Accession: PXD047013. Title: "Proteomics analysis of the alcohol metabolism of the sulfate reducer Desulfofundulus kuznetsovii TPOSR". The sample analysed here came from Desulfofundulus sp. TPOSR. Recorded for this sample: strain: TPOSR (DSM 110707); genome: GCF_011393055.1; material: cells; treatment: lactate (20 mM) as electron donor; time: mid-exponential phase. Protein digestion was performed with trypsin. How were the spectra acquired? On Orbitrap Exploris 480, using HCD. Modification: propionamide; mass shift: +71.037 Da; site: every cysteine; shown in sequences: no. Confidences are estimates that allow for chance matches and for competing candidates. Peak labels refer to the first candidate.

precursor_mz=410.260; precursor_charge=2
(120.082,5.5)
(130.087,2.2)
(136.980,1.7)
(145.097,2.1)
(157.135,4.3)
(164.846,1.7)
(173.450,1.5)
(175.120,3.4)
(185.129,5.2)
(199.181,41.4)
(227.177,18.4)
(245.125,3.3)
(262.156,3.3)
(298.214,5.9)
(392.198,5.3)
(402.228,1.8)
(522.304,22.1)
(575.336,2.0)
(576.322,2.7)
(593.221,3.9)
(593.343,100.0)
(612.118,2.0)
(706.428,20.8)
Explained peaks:
175.120 → y1
262.156 → y2
522.304 → y4
593.343 → y5
706.428 → y6
227.177 → b2
298.214 → b3
245.125 → y2-17
392.198 → y3-17
575.336 → y5-18
576.322 → y5-17
199.181 → a2
157.135 → LA-28 internal
185.129 → LA internal
120.082 → imm. F
First choice: LLALFSR (secure, 99%)
Mods: none; Elemental formula: C39H66N10O9; Calculated monoisotopic mass: 818.5014 Da; Intensity explained: 94%; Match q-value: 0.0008